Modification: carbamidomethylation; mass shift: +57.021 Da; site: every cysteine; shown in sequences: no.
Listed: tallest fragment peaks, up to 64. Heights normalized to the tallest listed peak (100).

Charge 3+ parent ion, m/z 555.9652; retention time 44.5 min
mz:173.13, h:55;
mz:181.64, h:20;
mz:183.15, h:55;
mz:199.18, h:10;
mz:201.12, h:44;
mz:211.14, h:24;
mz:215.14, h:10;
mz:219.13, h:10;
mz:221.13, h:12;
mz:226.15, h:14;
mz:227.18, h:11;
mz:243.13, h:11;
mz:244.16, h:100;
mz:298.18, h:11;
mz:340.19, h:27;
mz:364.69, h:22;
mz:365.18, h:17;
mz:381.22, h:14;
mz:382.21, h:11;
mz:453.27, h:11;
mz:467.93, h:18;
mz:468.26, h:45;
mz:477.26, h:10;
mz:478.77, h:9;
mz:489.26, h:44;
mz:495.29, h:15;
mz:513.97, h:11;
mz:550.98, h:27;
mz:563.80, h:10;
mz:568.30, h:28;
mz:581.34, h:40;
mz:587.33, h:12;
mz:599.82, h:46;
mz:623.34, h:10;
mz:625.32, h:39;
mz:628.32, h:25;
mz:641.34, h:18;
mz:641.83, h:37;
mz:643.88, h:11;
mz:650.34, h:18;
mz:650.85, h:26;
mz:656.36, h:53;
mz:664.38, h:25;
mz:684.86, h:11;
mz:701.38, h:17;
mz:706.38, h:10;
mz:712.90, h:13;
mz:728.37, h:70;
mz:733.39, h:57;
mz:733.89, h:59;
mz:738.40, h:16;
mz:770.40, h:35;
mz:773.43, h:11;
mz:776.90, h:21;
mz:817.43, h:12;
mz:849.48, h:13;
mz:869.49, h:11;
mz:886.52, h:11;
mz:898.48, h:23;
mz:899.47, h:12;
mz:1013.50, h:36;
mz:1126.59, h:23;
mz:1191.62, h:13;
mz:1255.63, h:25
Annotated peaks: {"y2": 244.16, "y3": 381.22, "y4": 468.26, "y5": 581.34, "y6": 728.37, "y6++": 364.69, "y8": 898.48, "y9": 1013.50, "y10": 1126.59, "y10++": 563.80, "y11": 1255.63, "y11++": 628.32, "y12++": 684.86, "y13++": 733.39, "y13+++": 489.26, "y14++": 776.90, "b2": 201.12, "b3": 298.18, "y2-H2O": 226.15, "y6-CH4SO": 664.38, "y13-CH4SO++": 701.38, "a2": 173.13, "internal PI-CO": 183.15, "internal PI": 211.14, "internal IE-CO": 215.14, "internal IE": 243.13, "internal PIE": 340.19, "internal PIEL": 453.27, "internal PIELD": 568.30, "internal PIELDG": 625.32, "y13++ M+1": 733.89}
Suggested sequence: ISPIELDGIM[Oxidation]LSHPK
Confidence: confident
Molecular formula: C74H124N18O23S | Calculated monoisotopic mass: 1664.8807 Da | Explained intensity: 64% | Backbone bonds with an ion: 12 of 14 | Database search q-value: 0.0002 | Source protein: Oxalate--CoA ligase (PCS60, P38137) | Position in protein: 444-458 | Taxon: Saccharomyces cerevisiae | Precursor neutral mass: 1664.874 Da

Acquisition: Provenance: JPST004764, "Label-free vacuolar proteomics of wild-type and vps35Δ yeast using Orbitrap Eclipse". Species: Saccharomyces cerevisiae. Experimental condition: strain: BY4741; material: isolated vacuoles; genotype: wild type; time: stationary phase. Digested with trypsin. Acquisition details: instrument Orbitrap Eclipse, fragmentation HCD.